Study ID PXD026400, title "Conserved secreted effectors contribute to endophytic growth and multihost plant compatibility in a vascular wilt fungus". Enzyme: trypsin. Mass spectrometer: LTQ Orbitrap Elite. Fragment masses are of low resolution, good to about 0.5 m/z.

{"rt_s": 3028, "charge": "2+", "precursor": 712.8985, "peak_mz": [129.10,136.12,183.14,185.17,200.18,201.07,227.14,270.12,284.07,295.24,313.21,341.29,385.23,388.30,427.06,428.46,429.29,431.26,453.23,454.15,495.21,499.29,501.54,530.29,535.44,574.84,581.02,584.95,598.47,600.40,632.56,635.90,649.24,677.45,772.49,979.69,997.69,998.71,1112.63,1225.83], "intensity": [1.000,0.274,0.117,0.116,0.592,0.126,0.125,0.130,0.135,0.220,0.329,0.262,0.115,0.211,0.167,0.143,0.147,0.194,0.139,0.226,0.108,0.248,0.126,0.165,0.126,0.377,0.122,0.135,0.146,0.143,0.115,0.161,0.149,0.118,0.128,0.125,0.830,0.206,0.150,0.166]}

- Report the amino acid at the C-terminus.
  Lysine [K].

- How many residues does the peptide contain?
  13 amino acid residues.

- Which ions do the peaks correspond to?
  y2 (284.07); y3 (341.29); y4 (454.15); y9 (997.69); y9++ (499.29); y10 (1112.63); y11 (1225.83); y12++ (677.45); b2 (200.18); b3 (313.21); b4 (428.46); y1-H2O (129.10); y9-H2O (979.69); b2-NH3 (183.14); b3-H2O (295.24); y9 M+1 (998.71)

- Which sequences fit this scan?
    AKIDPEGLFIGHK | 99%

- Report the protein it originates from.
  FAD-binding PCMH-type domain-containing protein (FOXG_03535, A0A0J9ULH8), residues 481 to 493.

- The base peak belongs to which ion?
  At m/z 129.10 the ion is y1-H2O, which denotes the last residue (K), charge 1+ after loss of water.

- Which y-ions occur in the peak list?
  y2, y3, y4, y9, y10, y11 and y12.